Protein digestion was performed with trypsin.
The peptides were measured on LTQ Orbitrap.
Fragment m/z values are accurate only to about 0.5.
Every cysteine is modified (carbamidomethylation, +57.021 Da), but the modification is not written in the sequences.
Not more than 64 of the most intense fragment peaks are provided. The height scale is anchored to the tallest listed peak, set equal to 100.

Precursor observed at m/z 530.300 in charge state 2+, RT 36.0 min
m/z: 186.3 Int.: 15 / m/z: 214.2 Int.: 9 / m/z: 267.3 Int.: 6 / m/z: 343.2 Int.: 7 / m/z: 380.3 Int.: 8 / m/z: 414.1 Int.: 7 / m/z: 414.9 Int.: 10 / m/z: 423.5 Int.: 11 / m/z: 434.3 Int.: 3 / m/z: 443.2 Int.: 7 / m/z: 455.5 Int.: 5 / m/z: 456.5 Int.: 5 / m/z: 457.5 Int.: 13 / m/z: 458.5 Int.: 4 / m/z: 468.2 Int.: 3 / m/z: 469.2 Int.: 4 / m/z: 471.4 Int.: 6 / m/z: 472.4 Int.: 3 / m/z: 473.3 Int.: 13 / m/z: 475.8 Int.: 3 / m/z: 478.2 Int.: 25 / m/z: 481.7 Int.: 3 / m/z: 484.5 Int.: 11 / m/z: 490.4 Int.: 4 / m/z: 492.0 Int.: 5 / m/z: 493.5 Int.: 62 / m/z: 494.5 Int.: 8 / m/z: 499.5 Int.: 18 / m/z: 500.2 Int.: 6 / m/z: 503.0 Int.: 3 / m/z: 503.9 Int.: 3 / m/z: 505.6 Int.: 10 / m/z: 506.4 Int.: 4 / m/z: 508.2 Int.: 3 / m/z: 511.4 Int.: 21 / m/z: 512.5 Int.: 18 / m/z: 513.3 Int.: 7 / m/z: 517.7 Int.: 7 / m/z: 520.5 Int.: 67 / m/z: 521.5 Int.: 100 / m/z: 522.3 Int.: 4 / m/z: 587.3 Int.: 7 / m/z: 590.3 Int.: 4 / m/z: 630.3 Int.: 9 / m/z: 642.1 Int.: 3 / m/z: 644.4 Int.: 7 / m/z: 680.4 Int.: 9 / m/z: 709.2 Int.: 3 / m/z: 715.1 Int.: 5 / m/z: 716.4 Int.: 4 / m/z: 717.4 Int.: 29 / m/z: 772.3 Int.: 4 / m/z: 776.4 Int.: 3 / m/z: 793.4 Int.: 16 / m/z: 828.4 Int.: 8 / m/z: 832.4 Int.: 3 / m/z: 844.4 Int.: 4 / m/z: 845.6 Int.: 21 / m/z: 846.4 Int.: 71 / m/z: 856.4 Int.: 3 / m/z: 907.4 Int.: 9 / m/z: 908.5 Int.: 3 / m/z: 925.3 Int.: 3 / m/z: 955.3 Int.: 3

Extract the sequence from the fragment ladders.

Precursor m/z = 530.300, charge = 2+, neutral mass = 1058.585 Da.

y ladder, read from the C-terminal end, beginning with water plus a proton (19.018):
y ion 380.3: +361.3 = residues left unassigned
y ion 493.5: +113.2 = L/I
y ion 630.3: +136.8 = H
y ion 717.4: +87.1 = S
y ion 846.4: +129.0 = E
Whole peptide (MH+) minus the last y ion: 213.2 = a gap that could be G + R, or N + V

b ladder (N-terminus first), start = proton (1.007):
b2 214.2: +213.2 = a gap that could be G + R, or N + V
b3 343.2: +129.0 = E
b ion 680.4: +337.2 = residues left unassigned
b ion 793.4: +113.0 = L/I
b ion 907.4: +114.0 = N
The gap from the last b ion to the whole peptide (MH+, less water) is 134.2, which corresponds to residues left unassigned

That gives (213.2 Da)ESHLLN(134.2 Da); these steps do not settle the rest. L = Leu or Ile.

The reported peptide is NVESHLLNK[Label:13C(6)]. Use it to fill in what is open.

213.2 Da is NV, whose residues add up to 213.111.
134.2 Da is K[Label:13C(6)], whose residues add up to 134.115.
Peptide mass: 1058.582 Da (calculated).

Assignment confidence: 99%
Explained peaks:
y3 +LNK[Label:13C(6)]: 380.3
y4 +L: 493.5
y5 +H: 630.3
y6 +S: 717.4
y7 +E: 846.4
y8++ +V: 473.3
b2 +NV: 214.2
b3 +E: 343.2
b6 +SHL: 680.4
b7 +L: 793.4
b8 +N: 907.4
y7-H2O: 828.4
y7-H2O++: 414.9
b7-NH3: 776.4
a2: 186.3
precursor-H2O++: 521.5
y4 iso1: 494.5
b8 iso1: 908.5